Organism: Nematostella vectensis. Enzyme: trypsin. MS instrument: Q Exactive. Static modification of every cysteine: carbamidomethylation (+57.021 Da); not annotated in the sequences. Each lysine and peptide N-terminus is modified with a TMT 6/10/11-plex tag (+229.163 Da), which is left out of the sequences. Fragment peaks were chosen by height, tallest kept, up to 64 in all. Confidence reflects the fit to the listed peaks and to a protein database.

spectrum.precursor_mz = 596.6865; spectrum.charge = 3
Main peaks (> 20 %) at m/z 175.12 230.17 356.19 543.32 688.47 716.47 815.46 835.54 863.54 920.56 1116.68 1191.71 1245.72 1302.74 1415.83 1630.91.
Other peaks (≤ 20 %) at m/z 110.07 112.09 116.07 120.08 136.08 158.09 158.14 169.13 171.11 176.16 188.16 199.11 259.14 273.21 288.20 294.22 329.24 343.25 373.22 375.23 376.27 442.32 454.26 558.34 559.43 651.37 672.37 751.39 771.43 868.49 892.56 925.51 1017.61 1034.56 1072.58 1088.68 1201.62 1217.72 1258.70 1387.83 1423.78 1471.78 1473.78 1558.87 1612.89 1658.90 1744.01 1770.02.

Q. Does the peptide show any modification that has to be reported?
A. The answer is no.

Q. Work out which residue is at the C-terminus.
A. The residue is arginine (R).

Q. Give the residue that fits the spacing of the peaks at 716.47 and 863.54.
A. Difference 147.07, in line with phenylalanine (F) (residue mass 147.07).

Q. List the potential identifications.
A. KEFGPVEGLPTR
Confidence: 0.99
Other possibilities: none in contention

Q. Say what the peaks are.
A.
imm. R-NH3 112.09
imm. F 120.08
y1-NH3 158.09
internal GL 171.11
y1 175.12
internal PT 199.11
intact tag 230.17
y2-NH3 259.14
b1^2 294.22
y3-NH3 356.19
y3 373.22
y5 543.32
a1 559.43
y6 672.37
a2 688.47
b2 716.47
y7 771.43
a3 835.54
b3 863.54
y8 868.49
a4 892.56
b4 920.56
y9 925.51
b5 1017.61
y10 1072.58
a6 1088.68
b6 1116.68
y11 1201.62
a7 1217.72
b7 1245.72
b8 1302.74
a9 1387.83
b9 1415.83